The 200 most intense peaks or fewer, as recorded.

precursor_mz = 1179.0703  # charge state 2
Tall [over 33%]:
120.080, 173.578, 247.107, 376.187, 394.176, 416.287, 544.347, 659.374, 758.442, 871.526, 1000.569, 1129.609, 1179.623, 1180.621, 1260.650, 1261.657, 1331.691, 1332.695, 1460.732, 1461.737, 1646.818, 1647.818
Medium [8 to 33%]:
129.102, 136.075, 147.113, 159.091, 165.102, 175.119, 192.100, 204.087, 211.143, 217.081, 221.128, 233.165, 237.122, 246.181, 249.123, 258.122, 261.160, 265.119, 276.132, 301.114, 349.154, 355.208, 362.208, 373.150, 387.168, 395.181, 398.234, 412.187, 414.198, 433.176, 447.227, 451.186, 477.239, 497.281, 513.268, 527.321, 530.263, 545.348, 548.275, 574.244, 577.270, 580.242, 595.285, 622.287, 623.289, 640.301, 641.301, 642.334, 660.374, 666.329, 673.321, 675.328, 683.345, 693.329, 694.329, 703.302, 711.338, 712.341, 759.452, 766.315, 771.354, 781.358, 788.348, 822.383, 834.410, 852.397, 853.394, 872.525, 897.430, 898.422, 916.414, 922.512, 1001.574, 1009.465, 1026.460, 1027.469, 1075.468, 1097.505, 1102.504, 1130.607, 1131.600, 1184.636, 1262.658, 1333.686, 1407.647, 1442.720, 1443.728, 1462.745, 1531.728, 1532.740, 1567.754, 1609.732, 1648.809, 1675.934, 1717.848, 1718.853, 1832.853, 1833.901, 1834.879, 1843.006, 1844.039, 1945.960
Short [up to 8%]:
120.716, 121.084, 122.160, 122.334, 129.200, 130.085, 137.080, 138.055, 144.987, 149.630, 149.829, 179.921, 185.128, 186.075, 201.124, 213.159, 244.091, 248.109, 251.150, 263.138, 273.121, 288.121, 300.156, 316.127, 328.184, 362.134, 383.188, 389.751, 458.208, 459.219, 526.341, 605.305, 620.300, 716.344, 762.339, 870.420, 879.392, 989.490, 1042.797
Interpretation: YTFLDAWEAMEELVDQGLVK
Assignment confidence: very strong
Modified residues: none; Chemical formula: C108H161N23O34S; Calculated monoisotopic mass: 2356.1297 Da; Precursor error: -1.5 ppm; Organism: Mus musculus; Neutral mass: 2356.126 Da; Order not fixed by the main ion series: Y1-T2, L4-D5, G17-L18
Ions assigned: 147.113 [y1]; 246.181 [y2]; 416.287 [y4]; 544.347 [y5]; 659.374 [y6]; 758.442 [y7]; 871.526 [y8]; 1000.569 [y9]; 1129.609 [y10]; 1260.650 [y11]; 1331.691 [y12]; 1460.732 [y13]; 1646.818 [y14]; 1717.848 [y15]; 1945.960 [y17]; 265.119 [b2]; 412.187 [b3]; 640.301 [b5]; 711.338 [b6]; 1026.460 [b8]; 1097.505 [b9]; 129.102 [y1-H2O]; 130.085 [y1-NH3]; 527.321 [y5-NH3]; 1442.720 [y13-H2O]; 247.107 [b2-H2O]; 394.176 [b3-H2O]; 622.287 [b5-H2O]; 693.329 [b6-H2O]; 237.122 [a2]; 683.345 [a6]; 213.159 [LV internal]; 221.128 [TF-CO internal]; 233.165 [FL-CO internal]; 249.123 [TF internal]; 258.122 [AW internal]; 261.160 [FL internal]; 300.156 [LDA internal]; 301.114 [DQG internal]; 328.184 [LVD internal]; 362.208 [TFL internal]; 373.150 [DAW internal]; 376.187 [FLD internal]; 387.168 [AWE internal]; 414.198 [DQGL internal]; 447.227 [FLDA internal]; 458.208 [AWEA internal]; 477.239 [TFLD internal]; 120.080 [immonium F]; 136.075 [immonium Y]; 159.091 [immonium W]; 121.084 [immonium F+i]; 137.080 [immonium Y+i]; 248.109 [b2-H2O+i]; 395.181 [b3-H2O+i]; 545.348 [y5+i]; 623.289 [b5-H2O+i]; 641.301 [b5+i]; 660.374 [y6+i]; 694.329 [b6-H2O+i]; 712.341 [b6+i]; 759.452 [y7+i]; 872.525 [y8+i]; 1001.574 [y9+i]; 1027.469 [b8+i]; 1130.607 [y10+i]; 1131.600 [y10+2i]; 1261.657 [y11+i]; 1262.658 [y11+2i]; 1332.695 [y12+i]; 1333.686 [y12+2i]; 1443.728 [y13-H2O+i]; 1461.737 [y13+i]; 1462.745 [y13+2i]; 1647.818 [y14+i]; 1648.809 [y14+2i]; 1718.853 [y15+i]

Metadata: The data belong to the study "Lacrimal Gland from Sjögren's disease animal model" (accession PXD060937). The sample is from Mus musculus. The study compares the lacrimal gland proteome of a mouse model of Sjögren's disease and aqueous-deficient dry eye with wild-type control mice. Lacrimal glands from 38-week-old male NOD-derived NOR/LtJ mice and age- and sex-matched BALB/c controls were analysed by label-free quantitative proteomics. Sample conditions: material: lacrimal gland; strain: NOR/LtJ (NOD-derived); health: Sjögren's disease model (dry eye); time: 38 weeks of age; extract: urea lysate, S-Trap tryptic digest. The protease used was trypsin. The mass spectrometer used was Orbitrap Fusion ETD, with HCD as the fragmentation method.